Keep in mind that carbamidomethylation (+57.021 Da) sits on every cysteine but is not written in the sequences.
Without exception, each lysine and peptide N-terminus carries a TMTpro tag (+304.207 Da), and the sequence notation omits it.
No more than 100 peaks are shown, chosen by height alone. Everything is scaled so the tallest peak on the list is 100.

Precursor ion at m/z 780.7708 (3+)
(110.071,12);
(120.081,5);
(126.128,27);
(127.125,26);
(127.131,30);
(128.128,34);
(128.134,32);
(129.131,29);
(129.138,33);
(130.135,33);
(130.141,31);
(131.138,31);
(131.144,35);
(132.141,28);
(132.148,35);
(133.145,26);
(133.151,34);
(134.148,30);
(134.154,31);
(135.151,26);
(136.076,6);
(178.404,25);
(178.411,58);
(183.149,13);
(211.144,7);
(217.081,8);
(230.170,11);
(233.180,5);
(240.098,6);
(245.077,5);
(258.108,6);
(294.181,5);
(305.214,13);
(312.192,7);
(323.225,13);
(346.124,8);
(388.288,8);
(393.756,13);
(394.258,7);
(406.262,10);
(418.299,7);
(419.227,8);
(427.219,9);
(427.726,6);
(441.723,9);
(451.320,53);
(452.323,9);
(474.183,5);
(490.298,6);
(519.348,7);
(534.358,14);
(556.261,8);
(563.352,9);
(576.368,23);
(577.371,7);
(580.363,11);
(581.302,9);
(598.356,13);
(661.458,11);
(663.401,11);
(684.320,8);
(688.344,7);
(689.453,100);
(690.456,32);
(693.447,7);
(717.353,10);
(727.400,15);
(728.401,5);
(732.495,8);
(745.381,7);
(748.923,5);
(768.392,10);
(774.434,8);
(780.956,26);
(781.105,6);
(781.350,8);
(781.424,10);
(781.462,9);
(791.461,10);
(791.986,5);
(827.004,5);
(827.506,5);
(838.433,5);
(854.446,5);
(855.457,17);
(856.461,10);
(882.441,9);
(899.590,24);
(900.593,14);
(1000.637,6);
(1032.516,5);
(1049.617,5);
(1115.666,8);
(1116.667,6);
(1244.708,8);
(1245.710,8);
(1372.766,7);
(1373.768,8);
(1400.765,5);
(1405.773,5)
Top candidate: TLGLPITDEQIQEM[+15.9949]K (almost certain)
Elemental formula: C90[13C]14H176N20[15N]4O33S; Monoisotopic mass: 2339.2903 Da; Precursor mass error: +0.1 ppm; Intensity explained: 71%; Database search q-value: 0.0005; Taxon: Homo sapiens; Measured neutral mass: 2339.291 Da; Cleavage: one end was not made by the enzyme; Order not fixed by the main ion series: P5-I6
Interpreted peaks:
y1	451.32
y2	598.36
y3	727.40
y4	855.46
b1	406.26
b2	519.35
b3	576.37
b4	689.45
b6	899.59
b7	1000.64
b8	1115.67
b9	1244.71
b10	1372.77
y2-CH4SO	534.36
y3-CH4SO	663.40
y4-CH4SO	791.46
y4-NH3	838.43
y4-H2O++	419.23
a4	661.46
int. PIT-H2O	294.18
int. PIT	312.19
int. TDE	346.12
int. PITD	427.22
int. TDEQ	474.18
int. PITDE	556.26
int. PITDEQ	684.32
whole tag	305.21
tag reporter	126.13
tag reporter	127.13
tag reporter	127.13
tag reporter	128.13
tag reporter	128.13
tag reporter	129.13
tag reporter	129.14
tag reporter	130.14
tag reporter	130.14
tag reporter	131.14
tag reporter	131.14
tag reporter	132.14
tag reporter	132.15
tag reporter	133.15
tag reporter	133.15
tag reporter	134.15
tag reporter	134.15
tag reporter	135.15
y1 M+1	452.32
b3 M+1	577.37
b4 M+1	690.46
y3 M+1	728.40
y4 M+1	856.46
b6 M+1	900.59
b8 M+1	1116.67
b9 M+1	1245.71
b10 M+1	1373.77

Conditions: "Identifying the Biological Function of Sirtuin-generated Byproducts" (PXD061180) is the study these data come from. The sample derives from Homo sapiens. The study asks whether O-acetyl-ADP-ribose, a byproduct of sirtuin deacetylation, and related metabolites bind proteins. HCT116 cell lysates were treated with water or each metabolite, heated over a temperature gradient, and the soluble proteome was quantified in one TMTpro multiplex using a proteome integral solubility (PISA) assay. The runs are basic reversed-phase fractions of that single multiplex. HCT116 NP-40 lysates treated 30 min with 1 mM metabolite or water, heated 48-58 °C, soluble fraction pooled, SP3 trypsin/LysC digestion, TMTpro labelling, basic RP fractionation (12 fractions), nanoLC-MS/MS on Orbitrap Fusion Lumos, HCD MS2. Conditions of this sample: strain: HCT116; material: cell lysate; extract: soluble fraction after 48-58 °C heat gradient; multiplexed treatments: water control, O-acetyl-ADP-ribose, ADP-ribose, nicotinamide, NAD, AMP (1 mM each). Digestion was done with trypsin. Instrument: Orbitrap Fusion Lumos, HCD.